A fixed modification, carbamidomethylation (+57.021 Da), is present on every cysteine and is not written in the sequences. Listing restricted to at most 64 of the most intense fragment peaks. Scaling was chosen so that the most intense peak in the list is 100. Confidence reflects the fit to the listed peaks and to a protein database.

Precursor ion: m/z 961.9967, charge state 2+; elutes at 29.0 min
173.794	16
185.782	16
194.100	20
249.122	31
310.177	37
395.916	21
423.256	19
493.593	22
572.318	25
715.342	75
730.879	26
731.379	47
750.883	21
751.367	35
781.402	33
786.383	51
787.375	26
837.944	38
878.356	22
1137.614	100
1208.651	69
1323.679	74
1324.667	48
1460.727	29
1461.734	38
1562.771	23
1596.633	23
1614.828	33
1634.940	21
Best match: TFITHDAPTTTSNLLYK (secure, 99%)
PTMs: none
Elemental formula: C87H135N21O28
Theoretical neutral mass: 1921.9785 Da
Error: +0.2 ppm
Species: Ferrimicrobium acidiphilum
Measured neutral mass: 1921.979 Da
Peak labels: 249.122 [b2], 310.177 [y2], 423.256 [y3], 715.342 [b6], 730.879 [y13^2+], 750.883 [b14^2+], 781.402 [y14^2+], 786.383 [b7], 837.944 [y15^2+], 1137.614 [y10], 1208.651 [y11], 1323.679 [y12], 1460.727 [y13], 1461.734 [y13 isotope]

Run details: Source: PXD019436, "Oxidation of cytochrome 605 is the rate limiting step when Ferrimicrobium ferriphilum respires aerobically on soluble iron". Source organism: Ferrimicrobium acidiphilum DSM 19497. Experimental condition: strain: DSM 19497; material: cells. Proteins were subjected to digestion with trypsin. Precursors were fragmented using HCD; instrument: Orbitrap Fusion.